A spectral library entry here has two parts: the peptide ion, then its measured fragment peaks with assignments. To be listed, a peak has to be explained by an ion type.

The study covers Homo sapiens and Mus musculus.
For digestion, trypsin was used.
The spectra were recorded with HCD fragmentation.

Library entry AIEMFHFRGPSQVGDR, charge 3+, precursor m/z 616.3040
110.071(62) = Imm-H
120.081(45) = Imm-F
157.133(753) = a2+
175.119(197) = y1+
185.128(278) = b2+
215.139(31) = internal-IE-CO
233.096(31) = internal-EM-CO
243.135(25) = internal-IE
261.090(23) = internal-EM
285.136(25) = internal-FH
314.171(118) = b3+
486.256(47) = y9++
511.918(38) = y13+++
554.931(80) = y14+++
559.787(147) = y10++
592.628(48) = y15+++
619.804(31) = y11-NH3++
628.318(282) = y11++
693.341(29) = y12-NH3++
701.852(354) = y12++
758.376(33) = y7+
758.864(35) = y13-NH3++
767.373(418) = y13++
779.389(57) = b14++
815.397(77) = y8+
822.888(131) = y14-H2O++
823.386(159) = y14-NH3++
831.894(999) = y14++
888.439(31) = y15++
888.941(44) = y15++ 13C
1101.549(36) = y10-NH3+
Confidence: high

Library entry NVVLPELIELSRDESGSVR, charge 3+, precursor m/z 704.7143
169.098(50) = internal-SV-H2O
173.129(32) = internal-LS-CO
175.120(94) = y1+
185.166(31) = internal-VL-CO
186.124(517) = a2+
187.108(51) = internal-SV
201.123(37) = internal-LS
213.160(29) = internal-VL
214.118(337) = b2+
227.104(42) = internal-PE
313.187(239) = b3+
553.290(41) = y10++
634.317(38) = y6+
674.344(30) = y12++
730.890(82) = y13++
795.404(47) = y14++
835.425(58) = y15-NH3++
843.936(999) = y15++
891.968(38) = y16-NH3++
900.480(460) = y16++
950.014(842) = y17++
Confidence: high

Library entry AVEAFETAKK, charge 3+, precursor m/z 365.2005
120.081(709) = Imm-F
129.102(417) = y1-H2O+
130.087(53) = y1-NH3+
143.118(999) = a2+
147.113(186) = y1+
155.082(141) = internal-TA-H2O
171.113(263) = b2+
173.092(228) = internal-TA
183.076(126) = internal-EA-H2O
200.140(72) = internal-AK
201.088(88) = internal-EA
249.125(66) = internal-FE-CO
275.209(102) = y2+
277.120(73) = internal-FE
346.246(60) = y3+
362.207(140) = y6++
397.724(63) = y7++
430.233(51) = internal-ETAK
447.290(266) = y4+
453.240(173) = y8-H2O++
558.323(78) = y5-H2O+
576.332(255) = y5+
723.406(180) = y6+
794.445(90) = y7+
Confidence: high

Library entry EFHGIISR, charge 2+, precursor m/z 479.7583
110.071(359) = Imm-H
112.087(29) = Imm-R-NH3
120.081(999) = Imm-F
158.093(29) = y1-NH3+
175.119(144) = y1+
195.088(45) = internal-HG
201.123(27) = internal-IS
245.126(30) = y2-NH3+
249.123(87) = a2+
262.150(32) = y2+
285.134(39) = internal-FH
341.703(440) = y6++
375.233(60) = y3+
396.166(101) = b3-H2O+
414.171(54) = b3+
415.238(45) = y7++
453.187(36) = b4-H2O+
470.755(167) = precursor-H2O++
471.250(76) = precursor-NH3++
488.320(52) = y4+
545.340(441) = y5+
584.283(21) = b5+
682.400(142) = y6+
Confidence: high